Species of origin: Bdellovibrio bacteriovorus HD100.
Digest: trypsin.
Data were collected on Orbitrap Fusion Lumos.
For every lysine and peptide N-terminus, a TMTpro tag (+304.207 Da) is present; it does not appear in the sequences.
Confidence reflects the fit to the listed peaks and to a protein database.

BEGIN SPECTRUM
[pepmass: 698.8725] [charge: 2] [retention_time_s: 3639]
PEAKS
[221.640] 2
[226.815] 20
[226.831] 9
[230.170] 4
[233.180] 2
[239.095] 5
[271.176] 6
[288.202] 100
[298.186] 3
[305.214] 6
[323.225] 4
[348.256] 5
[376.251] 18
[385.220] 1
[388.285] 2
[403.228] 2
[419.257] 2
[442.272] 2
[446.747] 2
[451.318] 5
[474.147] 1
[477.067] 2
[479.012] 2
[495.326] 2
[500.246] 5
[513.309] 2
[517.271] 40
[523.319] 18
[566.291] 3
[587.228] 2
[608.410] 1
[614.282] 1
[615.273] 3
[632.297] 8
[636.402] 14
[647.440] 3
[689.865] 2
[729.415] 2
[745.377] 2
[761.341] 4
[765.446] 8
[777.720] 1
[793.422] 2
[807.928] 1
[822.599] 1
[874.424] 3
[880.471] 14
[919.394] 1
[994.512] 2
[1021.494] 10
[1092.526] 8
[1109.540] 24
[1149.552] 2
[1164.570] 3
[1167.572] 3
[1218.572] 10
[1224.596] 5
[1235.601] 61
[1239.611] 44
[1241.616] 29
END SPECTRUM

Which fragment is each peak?
288.20 → y2 +LR
403.23 → y3 +D
517.27 → y4 +N
632.30 → y5 +D
761.34 → y6 +E
874.42 → y7 +I
1021.49 → y8 +F
376.25 → b1 +A
523.32 → b2 +F
636.40 → b3 +I
765.45 → b4 +E
880.47 → b5 +D
994.51 → b6 +N
1109.54 → b7 +D
271.18 → y2-NH3
385.22 → y3-H2O
500.25 → y4-NH3
614.28 → y5-H2O
615.27 → y5-NH3
348.26 → a1
495.33 → a2
608.41 → a3
689.87 → prec-H2O++
474.15 → internal EDND
305.21 → cleaved tag

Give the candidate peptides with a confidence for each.
AFIEDNDLR
Estimated probability: 0.99